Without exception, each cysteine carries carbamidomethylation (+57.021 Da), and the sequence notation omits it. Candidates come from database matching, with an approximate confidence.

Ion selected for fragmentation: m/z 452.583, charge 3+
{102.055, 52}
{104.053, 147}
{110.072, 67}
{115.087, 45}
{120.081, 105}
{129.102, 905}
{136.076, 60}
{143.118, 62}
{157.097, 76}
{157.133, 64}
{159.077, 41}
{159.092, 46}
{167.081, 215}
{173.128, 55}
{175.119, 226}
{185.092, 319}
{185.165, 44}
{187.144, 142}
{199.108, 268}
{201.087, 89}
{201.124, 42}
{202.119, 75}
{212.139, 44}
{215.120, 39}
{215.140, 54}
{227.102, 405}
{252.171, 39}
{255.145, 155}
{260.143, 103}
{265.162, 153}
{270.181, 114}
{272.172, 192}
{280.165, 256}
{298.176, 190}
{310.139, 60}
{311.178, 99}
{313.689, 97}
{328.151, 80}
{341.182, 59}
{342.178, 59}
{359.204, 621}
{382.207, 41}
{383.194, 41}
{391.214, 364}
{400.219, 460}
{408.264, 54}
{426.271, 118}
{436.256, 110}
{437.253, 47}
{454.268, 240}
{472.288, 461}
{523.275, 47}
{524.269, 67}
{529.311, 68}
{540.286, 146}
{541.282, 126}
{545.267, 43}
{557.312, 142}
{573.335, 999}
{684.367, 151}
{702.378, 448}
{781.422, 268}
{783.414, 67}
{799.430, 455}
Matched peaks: no ion series assigned
Putative IDs: no reliable match

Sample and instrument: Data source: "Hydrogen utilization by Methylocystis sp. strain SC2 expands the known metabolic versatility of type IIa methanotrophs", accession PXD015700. Sample species: Methylocystis hydrogenophila. Experimental condition: strain: SC2; material: cells. Proteins were digested with trypsin. The experiment used Q Exactive as its mass spectrometer.